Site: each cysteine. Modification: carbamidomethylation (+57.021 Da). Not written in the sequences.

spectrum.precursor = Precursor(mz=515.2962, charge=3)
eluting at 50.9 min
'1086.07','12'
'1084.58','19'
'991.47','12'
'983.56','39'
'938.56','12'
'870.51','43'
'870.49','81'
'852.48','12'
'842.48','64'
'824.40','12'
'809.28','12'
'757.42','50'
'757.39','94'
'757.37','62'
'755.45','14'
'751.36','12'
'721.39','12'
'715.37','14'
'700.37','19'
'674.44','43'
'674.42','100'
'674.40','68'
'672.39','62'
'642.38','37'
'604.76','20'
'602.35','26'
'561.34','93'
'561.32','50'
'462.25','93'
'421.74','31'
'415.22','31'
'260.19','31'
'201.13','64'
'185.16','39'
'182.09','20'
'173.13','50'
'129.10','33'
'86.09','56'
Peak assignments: {"y6": 674.42, "b7": 757.39, "y4": 462.25, "b8": 870.49, "y12++": 672.39, "Imm-L/I": 86.09, "a2": 173.13, "y5": 561.32, "b9": 983.56, "y2": 260.19, "LVSD internal": 415.22, "b6": 700.37}
Call: SLLRDDGILVSDLK - 50%; or SILRDDGILVSDLK - 50%

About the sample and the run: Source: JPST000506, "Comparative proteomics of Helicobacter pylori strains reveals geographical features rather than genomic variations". Recorded for this sample: organism: Helicobacter pylori. The peptides come from proteins digested with trypsin.